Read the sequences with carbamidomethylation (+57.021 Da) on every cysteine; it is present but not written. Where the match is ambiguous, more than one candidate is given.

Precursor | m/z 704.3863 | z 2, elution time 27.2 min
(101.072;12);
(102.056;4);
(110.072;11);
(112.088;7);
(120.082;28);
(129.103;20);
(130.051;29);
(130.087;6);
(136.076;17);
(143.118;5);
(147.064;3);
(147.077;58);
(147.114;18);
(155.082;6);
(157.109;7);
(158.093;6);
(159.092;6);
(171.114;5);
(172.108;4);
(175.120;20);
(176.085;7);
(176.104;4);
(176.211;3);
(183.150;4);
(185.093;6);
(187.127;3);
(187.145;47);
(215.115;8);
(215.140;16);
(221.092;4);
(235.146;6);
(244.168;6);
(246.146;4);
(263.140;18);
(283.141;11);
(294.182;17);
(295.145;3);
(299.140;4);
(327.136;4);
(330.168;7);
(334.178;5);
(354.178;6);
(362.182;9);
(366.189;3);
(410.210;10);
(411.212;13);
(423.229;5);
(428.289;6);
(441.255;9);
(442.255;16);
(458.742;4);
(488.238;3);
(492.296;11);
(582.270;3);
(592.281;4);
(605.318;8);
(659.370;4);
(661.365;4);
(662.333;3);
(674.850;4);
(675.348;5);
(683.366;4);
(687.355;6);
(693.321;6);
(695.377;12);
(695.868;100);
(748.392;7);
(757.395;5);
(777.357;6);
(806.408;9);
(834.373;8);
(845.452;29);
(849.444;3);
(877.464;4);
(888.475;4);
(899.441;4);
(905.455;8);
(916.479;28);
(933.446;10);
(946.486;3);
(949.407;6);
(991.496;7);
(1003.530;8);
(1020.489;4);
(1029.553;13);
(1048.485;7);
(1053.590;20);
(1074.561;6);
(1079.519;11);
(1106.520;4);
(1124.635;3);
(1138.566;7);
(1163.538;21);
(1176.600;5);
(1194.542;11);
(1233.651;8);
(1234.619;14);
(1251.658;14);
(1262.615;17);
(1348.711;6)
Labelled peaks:
y1 175.120
y4 492.296
y7 877.464
y8 991.496
y9 1138.566
y10 1251.658
b5 659.370
b7 916.479
b7 2+ 458.742
b8 1029.553
b9 1176.600
b10 1233.651
y1-H2O 157.109
y1-NH3 158.093
y2-NH3 215.115
y3-NH3 362.182
y6-H2O 2+ 366.189
y10-NH3 1234.619
b7-NH3 899.441
a7 888.475
precursor-H2O 2+ 695.377
precursor-NH3 2+ 695.868
imm(Q) 101.072
imm(E) 102.056
imm(R-NH3) 112.088
imm(F) 120.082
Interpretation: RLFNQQELFGR
Estimated probability: 90%
Modifications: none
Molecular formula: C63H98N20O17
Calculated monoisotopic mass: 1406.7419 Da
Explained intensity: 33%
Cleavages seen: 9 of 10
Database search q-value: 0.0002
Protein: Transferrin (TF, F6PKE1)
Protein positions: 578-588
Measured neutral mass: 1406.758 Da
Order taken from the database: Q6-E7

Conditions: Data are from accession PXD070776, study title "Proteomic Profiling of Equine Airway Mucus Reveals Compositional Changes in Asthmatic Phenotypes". Organism of origin: Equus caballus. Peptides were produced with trypsin as the protease. Note that the data were acquired on Q Exactive HF with HCD fragmentation.